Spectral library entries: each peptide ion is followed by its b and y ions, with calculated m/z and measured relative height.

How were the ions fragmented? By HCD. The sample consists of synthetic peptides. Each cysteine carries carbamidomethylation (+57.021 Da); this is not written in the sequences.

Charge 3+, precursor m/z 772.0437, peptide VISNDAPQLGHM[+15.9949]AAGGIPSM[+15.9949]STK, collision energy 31
```text
(147.113,70) (y1+)
(213.160,629) (b2+)
(248.160,80) (y2+)
(300.192,100) (b3+)
(333.660,40) (y6++)
(335.193,120) (y3+)
(482.228,40) (y4+)
(529.262,50) (b5+)
(569.260,60) (y5+)
(600.299,20) (b6+)
(640.309,10) (b12++)
(660.308,50) (y13++)
(666.313,999) (y6+)
(688.818,70) (y14++)
(697.352,10) (b7+)
(745.361,70) (y15++)
(779.397,40) (y7+)
(809.390,30) (y16++)
(825.410,10) (b8+)
(836.418,60) (y8+)
(857.916,609) (y17++)
(873.436,10) (b18++)
(893.440,390) (y9+)
(950.948,80) (y19++)
(964.477,130) (y10+)
(1007.970,60) (y20++)
(1035.514,130) (y11+)
(1051.486,360) (y21++)
(1182.549,50) (y12+)
(1319.608,40) (y13+)
(1376.630,70) (y14+)
(1489.714,20) (y15+)
(1714.825,10) (y17+)
```

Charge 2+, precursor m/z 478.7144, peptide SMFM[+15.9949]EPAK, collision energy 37
```text
(147.113,220) (y1+)
(218.150,130) (y2+)
(219.080,140) (b2+)
(315.203,999) (y3+)
(366.148,30) (b3+)
(369.678,30) (y6++)
(444.245,130) (y4+)
(591.281,200) (y5+)
(738.349,380) (y6+)
```

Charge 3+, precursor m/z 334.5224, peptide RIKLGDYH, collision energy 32
```text
(156.077,999) (y1+)
(256.189,40) (b4++)
(270.192,230) (b2+)
(319.140,310) (y2+)
(398.287,420) (b3+)
(434.167,40) (y3+)
(491.188,230) (y4+)
(604.273,50) (y5+)
```

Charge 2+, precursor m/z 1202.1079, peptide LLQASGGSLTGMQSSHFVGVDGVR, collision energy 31
```text
(175.119,237) (y1+)
(227.175,131) (b2+)
(331.209,999) (y3+)
(355.234,289) (b3+)
(426.271,79) (b4+)
(446.236,210) (y4+)
(513.303,53) (b5+)
(545.304,79) (y5+)
(602.326,762) (y6+)
(627.346,79) (b7+)
(701.394,421) (y7+)
(714.378,131) (b8+)
(738.357,53) (y14++)
(788.880,53) (y15++)
(827.462,53) (b9+)
(845.422,79) (y16++)
(848.462,421) (y8+)
(888.939,105) (y17++)
(917.449,105) (y18++)
(928.510,79) (b10+)
(945.960,184) (y19++)
(985.521,289) (y9+)
(989.476,263) (y20++)
(1024.995,263) (y21++)
(1072.553,237) (y10+)
(1089.024,184) (y22++)
(1116.572,26) (b12+)
(1145.566,158) (y23++)
(1159.585,315) (y11+)
(1287.644,263) (y12+)
(1418.685,158) (y13+)
(1475.706,552) (y14+)
(1555.753,79) (b16+)
(1576.754,473) (y15+)
(1689.838,210) (y16+)
(1702.822,79) (b17+)
(1776.870,79) (y17+)
(1801.890,131) (b18+)
(1833.891,79) (y18+)
(1890.913,184) (y19+)
(1977.945,158) (y20+)
```

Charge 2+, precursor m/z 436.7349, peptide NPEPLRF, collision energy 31
```text
(166.086,80) (y1+)
(212.103,60) (b2+)
(322.187,90) (y2+)
(341.146,50) (b3+)
(379.713,70) (y6++)
(532.324,999) (y4+)
(661.367,200) (y5+)
(758.420,80) (y6+)
```

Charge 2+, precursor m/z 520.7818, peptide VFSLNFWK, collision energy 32
```text
(147.113,70) (y1+)
(247.144,180) (b2+)
(333.192,220) (y2+)
(334.176,20) (b3+)
(480.261,110) (y3+)
(594.303,160) (y4+)
(707.388,130) (y5+)
(794.420,999) (y6+)
(941.488,380) (y7+)
```

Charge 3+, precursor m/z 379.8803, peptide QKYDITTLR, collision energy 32
```text
(175.119,569) (y1+)
(245.653,20) (y4++)
(257.161,20) (b2+)
(268.129,70) (b4++)
(288.203,390) (y2+)
(375.195,50) (b6++)
(389.251,999) (y3+)
(420.224,40) (b3+)
(490.298,999) (y4+)
(505.287,10) (y8++)
(535.251,140) (b4+)
(603.382,110) (y5+)
(718.409,80) (y6+)
(881.473,60) (y7+)
```

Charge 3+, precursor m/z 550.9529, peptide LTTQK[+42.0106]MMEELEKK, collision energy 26
```text
(147.113,30) (y1+)
(215.139,150) (b2+)
(275.208,60) (y2+)
(404.250,20) (y3+)
(453.734,10) (y7++)
(517.334,40) (y4+)
(519.254,40) (y8++)
(604.307,130) (y9++)
(614.351,50) (b5+)
(646.377,70) (y5+)
(668.336,100) (y10++)
(718.860,999) (y11++)
(745.391,30) (b6+)
(769.384,669) (y12++)
(775.420,90) (y6+)
(906.460,90) (y7+)
(1037.501,70) (y8+)
(1207.606,70) (y9+)
```

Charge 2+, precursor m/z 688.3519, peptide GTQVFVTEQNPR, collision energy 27
```text
(159.076,20) (b2+)
(175.119,10) (y1+)
(272.172,130) (y2+)
(287.135,400) (b3+)
(386.203,310) (b4+)
(495.754,10) (y8++)
(514.273,120) (y4+)
(533.272,120) (b5+)
(609.317,30) (y10++)
(632.340,80) (b6+)
(643.316,180) (y5+)
(733.388,20) (b7+)
(744.363,679) (y6+)
(843.432,599) (y7+)
(862.430,10) (b8+)
(990.500,999) (y8+)
(1089.569,290) (y9+)
(1217.627,10) (y10+)
```

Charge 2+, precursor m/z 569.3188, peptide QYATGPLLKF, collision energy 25
```text
(166.086,999) (y1+)
(292.129,200) (b2+)
(294.181,480) (y2+)
(337.715,40) (y6++)
(363.166,100) (b3+)
(388.239,80) (y7++)
(407.265,100) (y3+)
(486.779,60) (b9++)
(617.402,200) (y5+)
(674.424,549) (y6+)
(775.471,390) (y7+)
(844.456,120) (b8+)
(846.508,589) (y8+)
(1009.572,80) (y9+)
```

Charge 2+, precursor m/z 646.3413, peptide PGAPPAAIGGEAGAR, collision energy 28
```text
(155.081,30) (b2+)
(175.119,10) (y1+)
(226.119,80) (b3+)
(323.171,60) (b4+)
(374.215,20) (y4+)
(485.259,40) (y11++)
(491.261,20) (b6+)
(533.786,999) (y12++)
(560.279,10) (y6+)
(562.298,30) (b7+)
(569.304,30) (y13++)
(617.300,80) (y7+)
(675.382,20) (b8+)
(730.384,50) (y8+)
(801.421,50) (y9+)
(872.458,30) (y10+)
(969.511,160) (y11+)
(1066.564,80) (y12+)
(1194.623,20) (y14+)
```

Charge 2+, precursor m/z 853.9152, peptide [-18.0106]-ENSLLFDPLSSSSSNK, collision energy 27
```text
(147.113,20) (y1+)
(226.082,10) (b2+)
(261.156,40) (y2+)
(313.114,170) (b3+)
(348.188,30) (y3+)
(426.198,999) (b4+)
(435.220,50) (y4+)
(453.730,30) (y9++)
(522.252,90) (y5+)
(539.282,559) (b5+)
(609.284,100) (y6+)
(641.320,30) (y12++)
(686.351,80) (b6+)
(696.316,140) (y7+)
(697.862,10) (y13++)
(801.378,20) (b7+)
(809.400,20) (y8+)
(906.453,749) (y9+)
(1011.515,20) (b9+)
(1021.480,649) (y10+)
(1168.548,679) (y11+)
(1281.632,210) (y12+)
```

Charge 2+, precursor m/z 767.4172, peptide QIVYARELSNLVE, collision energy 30
```text
(148.060,657) (y1+)
(242.150,999) (b2+)
(247.129,946) (y2+)
(341.218,368) (b3+)
(360.213,53) (y3+)
(530.793,184) (b9++)
(575.319,79) (b5+)
(587.814,868) (b10++)
(644.356,315) (b11++)
(731.420,79) (b6+)
(860.462,105) (b7+)
(959.516,131) (y8+)
(973.547,342) (b8+)
(1030.553,342) (y9+)
(1060.579,289) (b9+)
(1174.621,946) (b10+)
(1193.616,631) (y10+)
(1287.706,894) (b11+)
(1292.684,920) (y11+)
(1386.774,79) (b12+)
```

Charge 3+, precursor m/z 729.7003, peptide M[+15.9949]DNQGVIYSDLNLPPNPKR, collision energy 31
```text
(175.119,180) (y1+)
(263.070,96) (b2+)
(306.185,24) (y5++)
(354.711,325) (y6++)
(377.113,60) (b3+)
(400.267,72) (y3+)
(505.171,48) (b4+)
(514.310,36) (y4+)
(524.817,24) (y9++)
(562.193,24) (b5+)
(611.362,169) (y5+)
(625.846,48) (y11++)
(661.261,84) (b6+)
(708.415,999) (y6+)
(763.920,84) (y13++)
(774.345,84) (b7+)
(821.499,84) (y7+)
(841.965,84) (y15++)
(905.994,48) (y16++)
(935.542,108) (y8+)
(963.016,24) (y17++)
(1048.626,36) (y9+)
(1139.467,48) (b10+)
(1163.653,36) (y10+)
(1250.685,48) (y11+)
(1413.749,48) (y12+)
```